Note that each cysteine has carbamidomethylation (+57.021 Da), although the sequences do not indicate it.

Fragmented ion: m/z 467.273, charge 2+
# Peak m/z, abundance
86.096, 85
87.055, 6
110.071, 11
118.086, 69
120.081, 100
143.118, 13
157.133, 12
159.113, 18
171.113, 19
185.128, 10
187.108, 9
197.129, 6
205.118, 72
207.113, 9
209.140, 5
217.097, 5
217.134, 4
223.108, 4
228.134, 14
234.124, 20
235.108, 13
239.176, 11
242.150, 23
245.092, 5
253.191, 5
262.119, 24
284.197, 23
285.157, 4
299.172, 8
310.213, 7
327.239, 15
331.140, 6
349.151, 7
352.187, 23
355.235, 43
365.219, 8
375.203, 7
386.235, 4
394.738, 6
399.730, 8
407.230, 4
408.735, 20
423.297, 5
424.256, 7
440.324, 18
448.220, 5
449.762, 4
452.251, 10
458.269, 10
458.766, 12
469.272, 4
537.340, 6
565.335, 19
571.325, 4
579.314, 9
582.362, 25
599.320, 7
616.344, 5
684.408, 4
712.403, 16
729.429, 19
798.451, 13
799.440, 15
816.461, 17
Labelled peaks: 118.086: y1 +V, 205.118: y2 +S, 352.187: y3 +F, 579.314: y5 +LN, 171.113: b2 +LG, 284.197: b3 +L, 355.235: b4 +A, 582.362: b6 +LN, 729.429: b7 +F, 816.461: b8 +S, 187.108: y2-18, 448.220: y4-18, 565.335: b6-17, 712.403: b7-17, 798.451: b8-18, 799.440: b8-17, 143.118: a2, 327.239: a4, 458.269: p-18^2+, 157.133: internal-LA-28, 185.128: internal-LA, 207.113: internal-FS-28, 217.097: internal-FS-18, 228.134: internal-LN, 234.124: internal-NF-28, 235.108: internal-FS, 242.150: internal-GLA, 262.119: internal-NF, 299.172: internal-ALN, 331.140: internal-NFS-18, 349.151: internal-NFS, 375.203: internal-LNF, 86.096: imm(L/I), 87.055: imm(N), 120.081: imm(F), 458.766: p-18^2+ isotope
Assignment: LGLALNFSV, 0.99
Modifications: none
Molecular formula: C44H72N10O12
Backbone bonds with an ion: 6 of 8
Specificity: one end was not made by the enzyme

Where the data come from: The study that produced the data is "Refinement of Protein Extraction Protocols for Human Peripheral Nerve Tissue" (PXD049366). The sample material stems from Homo sapiens. Sample details: material: sural nerve tissue, fresh frozen; extract: RIPA buffer then 8 M urea, Bullet Blender; dose: 4700 µg tissue. The proteins had been digested by trypsin. Fragmentation was carried out by HCD, with Orbitrap Eclipse as the instrument.